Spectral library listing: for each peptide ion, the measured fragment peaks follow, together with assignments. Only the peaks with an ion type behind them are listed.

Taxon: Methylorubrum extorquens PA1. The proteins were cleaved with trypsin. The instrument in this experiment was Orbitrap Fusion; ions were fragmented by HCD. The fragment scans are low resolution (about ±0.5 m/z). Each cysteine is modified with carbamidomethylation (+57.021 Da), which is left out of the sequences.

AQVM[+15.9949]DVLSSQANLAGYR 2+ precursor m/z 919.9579
175.22[17.37] "y1",
182.98[20.36] "b2-NH3",
200.09[44.46] "b2",
299.27[25.61] "b3",
395.26[26.29] "y3",
466.23[31.91] "y4",
561.29[17.61] "b5",
579.35[20.09] "y5",
660.43[33.67] "b6",
693.41[35.35] "y6",
764.48[37.87] "y7",
773.48[17.49] "b7",
875.57[13.31] "y8-NH3 or y16-H2O++",
892.46[26.93] "y8",
910.96[12.06] "parent-H2O++",
979.51[64.84] "y9",
1066.54[100.00] "y10",
1067.46[22.97] "y10 isotope",
1179.62[64.45] "y11",
1180.64[18.64] "y11 isotope",
1278.70[26.76] "y12"
How sure: confident, 99%

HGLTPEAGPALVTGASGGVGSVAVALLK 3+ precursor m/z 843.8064
430.74[45.51] "b9++",
444.27[11.44] "y4",
466.38[42.07] "b10++",
522.97[100.00] "b11++",
543.45[12.43] "y5",
572.41[36.06] "b12++",
623.05[21.26] "b13++",
635.37[10.97] "b6",
763.45[11.29] "b8",
800.55[17.59] "y8",
801.52[11.41] "y8 isotope",
857.60[55.47] "y9",
858.54[21.83] "y9 isotope",
931.55[39.60] "b10",
932.61[21.02] "b10 isotope",
1013.58[13.95] "y11",
1044.59[23.72] "b11",
1070.70[24.08] "y12",
1071.78[10.52] "y12 isotope",
1143.54[16.89] "b12"
How sure: confident, 99%